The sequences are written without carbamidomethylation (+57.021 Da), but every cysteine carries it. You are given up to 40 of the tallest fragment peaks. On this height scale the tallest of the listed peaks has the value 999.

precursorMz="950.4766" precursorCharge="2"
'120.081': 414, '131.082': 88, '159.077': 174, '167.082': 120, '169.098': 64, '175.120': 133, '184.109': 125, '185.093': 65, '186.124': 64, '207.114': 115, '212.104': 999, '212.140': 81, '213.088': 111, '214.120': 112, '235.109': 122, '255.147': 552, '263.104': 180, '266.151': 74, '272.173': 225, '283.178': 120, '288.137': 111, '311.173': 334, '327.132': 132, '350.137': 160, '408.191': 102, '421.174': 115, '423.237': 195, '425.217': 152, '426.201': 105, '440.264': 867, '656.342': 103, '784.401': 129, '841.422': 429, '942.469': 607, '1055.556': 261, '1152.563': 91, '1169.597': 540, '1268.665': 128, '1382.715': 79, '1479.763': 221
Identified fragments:
* 175.120 = y1 +R
* 272.173 = y2 +P
* 440.264 = y4 +PA
* 656.342 = y6 +SE
* 784.401 = y8 +GA
* 841.422 = y9 +G
* 942.469 = y10 +T
* 1055.556 = y11 +L
* 1169.597 = y12 +N
* 1268.665 = y13 +V
* 1382.715 = y14 +N
* 1479.763 = y15 +P
* 159.077 = b2 +AS
* 421.174 = b4 +FD
* 255.147 = y2-NH3
* 423.237 = y4-NH3
* 1152.563 = y12-NH3
* 288.137 = b3-H2O
* 131.082 = a2
* 169.098 = internal PA
* 184.109 = internal PN-CO
* 185.093 = internal DP-CO
* 186.124 = internal NV-CO
* 207.114 = internal SF-CO
* 212.104 = internal PN
* 213.088 = internal DP
* 214.120 = internal NV
* 235.109 = internal SF
* 263.104 = internal FD
* 266.151 = internal PAP
* 311.173 = internal PNV
* 327.132 = internal DPN
* 350.137 = internal SFD
* 425.217 = internal PNVN
* 426.201 = internal DPNV
* 120.081 = Imm-F
Call: ASFDPNVNLTGGASEPAPR
Confidence: 99%
Modifications: none
Formula: C81H126N24O29
Precursor mass error: +13.9 ppm
Explained intensity: 95%
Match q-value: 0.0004

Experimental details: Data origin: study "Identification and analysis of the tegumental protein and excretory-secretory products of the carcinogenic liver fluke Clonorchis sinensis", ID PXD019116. The study covers Rattus norvegicus and Clonorchis sinensis. Sample conditions: time: adult stage. The protease here was trypsin. Note that the instrument was LTQ Orbitrap Elite.